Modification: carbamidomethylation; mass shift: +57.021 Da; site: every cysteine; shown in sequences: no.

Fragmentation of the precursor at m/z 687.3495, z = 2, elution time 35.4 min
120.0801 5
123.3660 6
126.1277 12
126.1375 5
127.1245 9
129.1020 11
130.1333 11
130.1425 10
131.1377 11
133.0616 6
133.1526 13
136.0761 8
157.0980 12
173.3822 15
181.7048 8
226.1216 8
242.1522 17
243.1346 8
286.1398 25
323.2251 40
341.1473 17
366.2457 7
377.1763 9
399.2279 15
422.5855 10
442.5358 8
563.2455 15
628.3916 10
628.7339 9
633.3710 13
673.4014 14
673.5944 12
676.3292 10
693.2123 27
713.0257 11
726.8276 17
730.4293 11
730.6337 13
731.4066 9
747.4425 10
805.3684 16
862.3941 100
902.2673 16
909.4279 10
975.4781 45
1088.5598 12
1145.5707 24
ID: GVELLGEIADSDR 99%
Modifications: none | Chemical formula: C57H96N16O23 | Calculated monoisotopic mass: 1372.6834 Da | Precursor error: +0.7 ppm | Share of listed intensity explained: 38% | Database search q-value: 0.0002 | Source protein: Glycogen synthase (FEAC_27250, A0A0D8FQW7) | Protein positions: 264-276 | Organism: Ferrimicrobium acidiphilum | Order taken from the database: G1-V2, A9-D10, S11-R13
Annotated peaks:
y8	862.3941
y9	975.4781
b3	286.1398
y7	805.3684
y5	563.2455
b4	399.2279
y10	1088.5598
b2	157.0980
a2	129.1020
y6	676.3292
y3	377.1763

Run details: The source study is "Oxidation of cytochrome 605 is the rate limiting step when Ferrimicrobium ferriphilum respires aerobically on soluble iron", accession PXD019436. The sample was taken from Ferrimicrobium acidiphilum DSM 19497. The sample: strain: DSM 19497; material: cells. The digestion used trypsin. Mass spectrometer: Orbitrap Fusion. Fragmentation method: HCD.